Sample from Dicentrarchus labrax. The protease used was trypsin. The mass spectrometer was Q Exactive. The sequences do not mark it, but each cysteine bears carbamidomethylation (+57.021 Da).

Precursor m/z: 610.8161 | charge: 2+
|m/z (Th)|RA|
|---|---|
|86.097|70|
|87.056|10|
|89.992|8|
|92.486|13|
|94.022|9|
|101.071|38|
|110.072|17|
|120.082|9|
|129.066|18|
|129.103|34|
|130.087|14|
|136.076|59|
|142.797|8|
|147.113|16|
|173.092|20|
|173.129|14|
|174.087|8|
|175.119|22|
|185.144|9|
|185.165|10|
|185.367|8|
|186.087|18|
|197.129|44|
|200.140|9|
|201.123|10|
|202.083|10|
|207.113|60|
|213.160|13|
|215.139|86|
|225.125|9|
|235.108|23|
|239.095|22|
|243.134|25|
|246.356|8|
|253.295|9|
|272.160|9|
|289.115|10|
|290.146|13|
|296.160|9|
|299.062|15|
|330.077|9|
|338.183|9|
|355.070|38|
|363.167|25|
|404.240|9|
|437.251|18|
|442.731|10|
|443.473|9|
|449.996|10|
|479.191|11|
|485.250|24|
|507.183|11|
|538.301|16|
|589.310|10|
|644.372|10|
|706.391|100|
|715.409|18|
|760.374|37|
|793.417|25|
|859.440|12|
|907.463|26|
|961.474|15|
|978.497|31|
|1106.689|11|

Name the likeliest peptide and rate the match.
EIANSPATVYR
Certainty: 0.99
Alternative assignments: none close

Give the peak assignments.
* 175.119 = y1
* 338.183 = y2
* 437.251 = y3
* 538.301 = y4
* 706.391 = y6
* 793.417 = y7
* 907.463 = y8
* 978.497 = y9
* 243.134 = b2
* 961.474 = y9-NH3
* 225.125 = b2-H2O
* 296.160 = b3-H2O
* 215.139 = a2
* 272.160 = internal ATV
* 86.097 = L/I immonium
* 87.056 = N immonium
* 136.076 = Y immonium

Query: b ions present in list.
b2.

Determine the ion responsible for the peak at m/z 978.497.
Peak at m/z 978.497, assigned y9: the last 9 residues (ANSPATVYR), charge 1+.

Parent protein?
Collagen alpha-2(VI) chain (A0A8C4IHD7), residues 196 to 206 (not unique: other genes encoding it, 5).

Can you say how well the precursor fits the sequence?
Theoretical m/z 610.8171; mass error -1.7 ppm.